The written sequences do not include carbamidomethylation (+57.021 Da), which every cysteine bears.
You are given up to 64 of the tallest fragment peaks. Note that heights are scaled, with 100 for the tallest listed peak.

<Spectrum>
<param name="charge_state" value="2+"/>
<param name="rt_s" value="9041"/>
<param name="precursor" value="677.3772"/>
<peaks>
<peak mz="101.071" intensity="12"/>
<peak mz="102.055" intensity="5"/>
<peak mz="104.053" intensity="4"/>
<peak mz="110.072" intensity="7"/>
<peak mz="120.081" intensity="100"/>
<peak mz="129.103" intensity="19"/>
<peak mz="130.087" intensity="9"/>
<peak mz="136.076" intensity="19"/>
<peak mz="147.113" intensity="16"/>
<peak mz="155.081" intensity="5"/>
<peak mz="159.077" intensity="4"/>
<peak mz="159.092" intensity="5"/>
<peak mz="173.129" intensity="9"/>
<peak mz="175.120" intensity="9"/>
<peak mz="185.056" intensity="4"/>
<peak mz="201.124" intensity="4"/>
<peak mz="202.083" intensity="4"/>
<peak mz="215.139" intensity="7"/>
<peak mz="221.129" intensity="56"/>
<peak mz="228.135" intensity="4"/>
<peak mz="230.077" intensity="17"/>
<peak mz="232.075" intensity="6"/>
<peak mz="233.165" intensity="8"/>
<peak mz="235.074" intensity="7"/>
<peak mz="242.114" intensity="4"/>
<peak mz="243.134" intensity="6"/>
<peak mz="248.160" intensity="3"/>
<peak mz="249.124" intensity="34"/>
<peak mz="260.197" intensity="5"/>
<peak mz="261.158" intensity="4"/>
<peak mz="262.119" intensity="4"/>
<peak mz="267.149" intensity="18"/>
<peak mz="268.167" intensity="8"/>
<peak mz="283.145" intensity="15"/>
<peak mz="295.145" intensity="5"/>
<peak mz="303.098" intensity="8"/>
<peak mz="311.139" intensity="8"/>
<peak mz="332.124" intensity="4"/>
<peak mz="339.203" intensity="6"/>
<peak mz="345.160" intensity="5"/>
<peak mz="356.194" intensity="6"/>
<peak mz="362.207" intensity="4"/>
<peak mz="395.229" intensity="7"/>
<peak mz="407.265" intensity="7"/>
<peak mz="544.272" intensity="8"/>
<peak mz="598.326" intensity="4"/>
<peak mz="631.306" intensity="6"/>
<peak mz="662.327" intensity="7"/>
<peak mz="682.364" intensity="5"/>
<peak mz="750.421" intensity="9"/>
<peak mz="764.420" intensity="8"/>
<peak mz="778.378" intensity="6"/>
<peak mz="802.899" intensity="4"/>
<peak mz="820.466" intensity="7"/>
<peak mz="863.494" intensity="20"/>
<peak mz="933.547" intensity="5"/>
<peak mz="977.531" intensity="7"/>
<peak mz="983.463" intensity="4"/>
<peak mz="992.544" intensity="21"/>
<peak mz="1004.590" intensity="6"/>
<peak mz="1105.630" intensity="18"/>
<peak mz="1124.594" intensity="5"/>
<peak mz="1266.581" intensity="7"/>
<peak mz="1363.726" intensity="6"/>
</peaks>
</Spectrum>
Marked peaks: 147.113 y1 +K, 248.160 y2 +T, 395.229 y3 +F, 750.421 y6 +NQI, 863.494 y7 +I, 992.544 y8 +E, 1105.630 y9 +I, 249.124 b2 +TF, 362.207 b3 +I, 129.103 y1-H2O, 130.087 y1-NH3, 221.129 a2, 215.139 int IE-CO, 228.135 int IN, 233.165 int FI-CO, 243.134 int IE, 261.158 int FI, 356.194 int INQ, 101.071 imm(Q), 102.055 imm(E), 120.081 imm(F)
Rank 1: TFIEINQIFTK 0.99
Elemental formula: C64H100N14O18 | Share of listed intensity explained: 55% | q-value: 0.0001 | Neutral mass: 1352.740 Da | Order taken from the database: T1-F2, N6-I8
Probably co-isolated: DNFNVDEIFLK, charge 2, m/z 677.34; its peaks: 230.077 b2, 260.197 y2, 407.265 y3, 764.420 y6, 977.531 y8, 1124.594 y9

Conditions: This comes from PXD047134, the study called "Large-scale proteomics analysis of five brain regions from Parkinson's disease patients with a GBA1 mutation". Sample source (organism): Homo sapiens. Recorded for this sample: material: brain tissue; clinical group: idiopathic Parkinson's disease. enzyme=trypsin. Recorded with HCD fragmentation (instrument: Q Exactive HF).